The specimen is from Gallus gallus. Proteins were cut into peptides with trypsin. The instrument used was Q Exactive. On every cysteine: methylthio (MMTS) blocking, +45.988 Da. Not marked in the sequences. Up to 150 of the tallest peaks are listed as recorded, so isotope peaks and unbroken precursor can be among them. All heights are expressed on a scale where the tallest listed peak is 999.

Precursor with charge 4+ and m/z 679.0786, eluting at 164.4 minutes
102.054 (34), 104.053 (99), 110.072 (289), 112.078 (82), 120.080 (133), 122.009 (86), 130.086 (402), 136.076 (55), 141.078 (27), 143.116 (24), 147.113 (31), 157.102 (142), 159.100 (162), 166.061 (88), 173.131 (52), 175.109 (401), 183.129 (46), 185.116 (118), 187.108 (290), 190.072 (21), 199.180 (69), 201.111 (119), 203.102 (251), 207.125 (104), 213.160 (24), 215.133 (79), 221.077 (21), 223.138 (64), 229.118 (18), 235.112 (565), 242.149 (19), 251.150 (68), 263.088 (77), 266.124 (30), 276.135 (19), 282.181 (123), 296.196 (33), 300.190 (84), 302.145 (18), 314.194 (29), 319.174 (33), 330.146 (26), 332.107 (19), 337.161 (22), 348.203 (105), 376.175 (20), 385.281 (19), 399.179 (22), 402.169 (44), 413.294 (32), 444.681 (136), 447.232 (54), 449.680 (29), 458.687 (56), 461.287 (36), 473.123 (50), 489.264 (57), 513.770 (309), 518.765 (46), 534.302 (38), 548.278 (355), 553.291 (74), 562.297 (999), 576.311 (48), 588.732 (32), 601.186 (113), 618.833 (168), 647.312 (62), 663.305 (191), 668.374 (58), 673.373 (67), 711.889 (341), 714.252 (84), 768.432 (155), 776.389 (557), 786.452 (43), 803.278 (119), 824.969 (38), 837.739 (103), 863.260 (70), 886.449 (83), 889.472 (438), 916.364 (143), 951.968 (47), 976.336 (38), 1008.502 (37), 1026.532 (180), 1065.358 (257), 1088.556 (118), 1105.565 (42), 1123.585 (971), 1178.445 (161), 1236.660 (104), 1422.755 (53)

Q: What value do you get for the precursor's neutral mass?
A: Neutral mass = 4 × (m/z − 1.00728) = 2712.285 Da.

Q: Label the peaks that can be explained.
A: y3 319.17 | y5 447.23 | y6 548.28 | y7 663.31 | y8 776.39 | y9 889.47 | y10 1026.53 | y10++ 513.77 | y11 1123.59 | y11++ 562.30 | y12 1236.66 | y12++ 618.83 | y13++ 668.37 | y14 1422.76 | y14++ 711.89 | y15++ 768.43 | y16++ 824.97 | y20++ 1088.56 | y23+++ 837.74 | b2 203.10 | b7 803.28 | b8 916.36 | b8++ 458.69 | b9 1065.36 | b10 1178.45 | y3-NH3 302.15 | y6-NH3++ 266.12 | y11-H2O 1105.57 | y11-H2O++ 553.29 | b8-H2O++ 449.68 | a2 175.11 | int SV 187.11 | int VL 213.16 | int LD 229.12 | int QL 242.15 | int HI 251.15 | int LC 263.09 | int ISV-H2O 282.18 | int ISV 300.19 | int AHQ 337.16 | int LPH 348.20 | int LCI 376.18 | int LPHI 461.29 | int CDAH 473.12 | int PHILD 576.31 | immonium H 110.07

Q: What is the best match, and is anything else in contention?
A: TTCDAHQLCIISVLPHILDTGASGR, probability 99%